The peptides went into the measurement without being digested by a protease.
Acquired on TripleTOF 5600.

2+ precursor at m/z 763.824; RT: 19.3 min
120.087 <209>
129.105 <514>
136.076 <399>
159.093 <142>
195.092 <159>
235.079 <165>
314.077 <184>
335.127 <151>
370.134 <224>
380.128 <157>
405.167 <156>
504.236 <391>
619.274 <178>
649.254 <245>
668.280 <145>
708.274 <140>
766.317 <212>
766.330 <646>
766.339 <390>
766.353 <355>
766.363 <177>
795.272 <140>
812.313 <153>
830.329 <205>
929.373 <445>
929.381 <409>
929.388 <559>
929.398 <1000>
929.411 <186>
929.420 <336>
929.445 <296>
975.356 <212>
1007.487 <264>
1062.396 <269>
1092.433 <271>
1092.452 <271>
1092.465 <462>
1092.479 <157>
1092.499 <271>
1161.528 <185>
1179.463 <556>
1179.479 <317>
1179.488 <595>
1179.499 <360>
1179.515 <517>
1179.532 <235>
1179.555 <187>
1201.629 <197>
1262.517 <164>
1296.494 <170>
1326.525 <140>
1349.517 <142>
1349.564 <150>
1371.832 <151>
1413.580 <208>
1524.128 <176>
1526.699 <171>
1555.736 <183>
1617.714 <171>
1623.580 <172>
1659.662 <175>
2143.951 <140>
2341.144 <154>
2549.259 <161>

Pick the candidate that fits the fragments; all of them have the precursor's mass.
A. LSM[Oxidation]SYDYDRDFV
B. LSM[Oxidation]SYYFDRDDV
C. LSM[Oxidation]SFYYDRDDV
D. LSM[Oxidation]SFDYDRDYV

B - LSM[Oxidation]SYYFDRDDV.

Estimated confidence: 0.99
Marked peaks: Imm-Y 136.076 | y4 504.236 | y5 619.274 | y6 766.339 | y7 929.398 | y8 1092.465 | y9 1179.499 | b9 1179.515 | y10 1326.525 | y11-CH4SO 1349.564 | y11 1413.580